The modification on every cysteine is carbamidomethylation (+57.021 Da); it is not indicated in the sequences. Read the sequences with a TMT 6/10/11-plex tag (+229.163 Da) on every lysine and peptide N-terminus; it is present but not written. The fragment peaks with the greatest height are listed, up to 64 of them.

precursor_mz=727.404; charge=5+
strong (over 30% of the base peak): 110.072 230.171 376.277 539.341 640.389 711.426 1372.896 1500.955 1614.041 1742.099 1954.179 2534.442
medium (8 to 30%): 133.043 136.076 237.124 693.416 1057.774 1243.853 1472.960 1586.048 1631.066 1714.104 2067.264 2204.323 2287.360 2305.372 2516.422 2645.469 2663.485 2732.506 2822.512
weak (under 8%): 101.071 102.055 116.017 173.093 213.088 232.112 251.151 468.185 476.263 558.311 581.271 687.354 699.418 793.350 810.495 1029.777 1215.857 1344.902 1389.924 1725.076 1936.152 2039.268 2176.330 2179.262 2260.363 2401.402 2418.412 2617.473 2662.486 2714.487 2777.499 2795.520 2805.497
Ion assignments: y1 +K (376.277); y2 +Y (539.341); y3 +T (640.389); y4 +A (711.426); y5 +V (810.495); b3 +KKI (1057.774); b4 +W (1243.853); b5 +E (1372.896); b6 +Q (1500.955); b7 +I (1614.041); b8 +Q (1742.099); b10 +PD (1954.179); b11 +L (2067.264); b12 +H (2204.323); b13 +T (2305.372); b15 +ND (2534.442); b16 +E (2663.485); y4-H2O (693.416); b8-NH3 (1725.076); b10-H2O (1936.152); b13-H2O (2287.360); b14-H2O (2401.402); b15-H2O (2516.422); b16-H2O (2645.469); b17-H2O (2805.497); a3 (1029.777); a4 (1215.857); a5 (1344.902); a6 (1472.960); a7 (1586.048); a8 (1714.104); a11 (2039.268); a12 (2176.330); int(AT) (173.093); int(PD) (213.088); int(LH) (251.151); int(HTND) (468.185); immonium Q (101.071); immonium E (102.055); immonium H (110.072); immonium C(cam) (133.043); immonium Y (136.076); tag ion (230.171)
Best match: KKIWEQIQPDLHTNDECVATYK 99%
Modifications: only the fixed ones; Elemental formula: C152[13C]16H266N36[15N]4O46S; Cleavages seen: 17 of 21; Organism: Homo sapiens; Precursor neutral mass: 3631.984 Da; Residues whose order the peaks leave open: K1-I3, P9-D10, N14-D15

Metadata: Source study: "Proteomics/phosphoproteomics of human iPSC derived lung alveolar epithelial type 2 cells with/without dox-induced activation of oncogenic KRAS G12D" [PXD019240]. The sample is from Homo sapiens. Sample conditions: strain: iPSC line with NKX2-1 GFP and SFTPC tdTomato reporters; material: iPSC-derived alveolar epithelial type 2 cells; genotype: doxycycline-inducible KRAS G12D in AAVS1; extract: whole proteome; tmt mix: doxycycline vs vehicle. Digest: trypsin. The mass spectrometer used for acquisition was Q Exactive HF-X. Peaks come from MaxQuant's processed lists, in which most multiply charged fragments are given as 1+.